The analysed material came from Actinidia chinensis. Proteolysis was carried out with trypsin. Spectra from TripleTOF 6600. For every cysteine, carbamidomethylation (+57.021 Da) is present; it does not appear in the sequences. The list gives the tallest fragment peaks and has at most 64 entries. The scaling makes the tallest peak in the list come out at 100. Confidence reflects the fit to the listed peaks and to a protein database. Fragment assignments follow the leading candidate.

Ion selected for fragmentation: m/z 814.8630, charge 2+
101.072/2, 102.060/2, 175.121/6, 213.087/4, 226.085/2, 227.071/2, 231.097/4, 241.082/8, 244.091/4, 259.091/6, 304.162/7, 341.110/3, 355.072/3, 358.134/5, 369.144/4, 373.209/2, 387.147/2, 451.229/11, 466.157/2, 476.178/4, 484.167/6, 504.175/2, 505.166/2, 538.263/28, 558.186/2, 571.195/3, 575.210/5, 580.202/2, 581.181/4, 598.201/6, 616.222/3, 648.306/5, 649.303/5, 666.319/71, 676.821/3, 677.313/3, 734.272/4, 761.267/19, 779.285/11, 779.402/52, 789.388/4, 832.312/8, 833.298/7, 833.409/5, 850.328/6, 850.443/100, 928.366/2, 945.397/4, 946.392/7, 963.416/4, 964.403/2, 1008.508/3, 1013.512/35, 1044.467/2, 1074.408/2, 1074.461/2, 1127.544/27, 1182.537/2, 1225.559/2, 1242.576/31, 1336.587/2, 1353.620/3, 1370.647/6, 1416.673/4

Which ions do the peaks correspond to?
y7 (850.443), y5 (666.319), y6 (779.402), y8 (1013.512), y10 (1242.576), y4 (538.263), y9 (1127.544), b6-H2O (761.267), y3 (451.229), b6 (779.285), b7-H2O (832.312), b2-H2O (241.082), b7-NH3 (833.298), y2 (304.162), b8-NH3 (946.392), b5-H2O (598.201), b2 (259.091), b4-H2O (484.167), b7 (850.328), y11 (1370.647), y1 (175.121), int QDN (358.134), y5-NH3 (649.303), y5-H2O (648.306), y7-NH3 (833.409), b3-H2O (369.144), a2 (231.097), int QD (244.091), b8-H2O (945.397), b8 (963.416), y11-NH3++ (677.313), y11-H2O++ (676.821), y11-NH3 (1353.620), b5 (616.222), y10-NH3 (1225.559), imm. Q (101.072), b3 (387.147)

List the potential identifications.
EEQDNYAIQSFER, probability 99%

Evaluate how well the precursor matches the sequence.
Theory gives m/z 814.8630; the error is then 0.0 ppm.

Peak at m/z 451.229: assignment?
The peak at m/z 451.229 is the ion y3, which here means the last 3 residues (FER), charge 1+.

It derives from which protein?
Acetyl-CoA acetyltransferase (CEY00_Acc13574, A0A2R6QWF2), residues 187 to 199; it is shared, with other genes numbering 1.